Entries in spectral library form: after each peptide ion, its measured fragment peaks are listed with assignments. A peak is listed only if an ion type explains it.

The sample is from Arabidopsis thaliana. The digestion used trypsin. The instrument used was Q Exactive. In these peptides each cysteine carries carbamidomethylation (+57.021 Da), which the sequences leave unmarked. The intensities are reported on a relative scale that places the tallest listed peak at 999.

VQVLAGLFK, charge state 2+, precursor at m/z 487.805
72.082 ... 999 = Imm-V
84.045 ... 53 = Imm-Q-NH3
84.081 ... 114 = Imm-K-NH3
86.097 ... 458 = Imm-L/I
101.071 ... 16 = Imm-Q
120.081 ... 292 = Imm-F
129.102 ... 142 = y1-H2O
130.086 ... 48 = y1-NH3
147.113 ... 102 = y1
185.165 ... 47 = VL-CO internal
200.140 ... 49 = a2
211.108 ... 120 = b2-NH3
213.160 ... 20 = VL internal
228.135 ... 255 = b2
242.150 ... 88 = LAG internal
294.182 ... 172 = y2
341.219 ... 59 = QVL internal
355.236 ... 15 = LAGL internal
407.267 ... 15 = y3
464.286 ... 80 = y4
535.325 ... 112 = y5
648.412 ... 80 = y6
747.476 ... 107 = y7
Probability: 0.99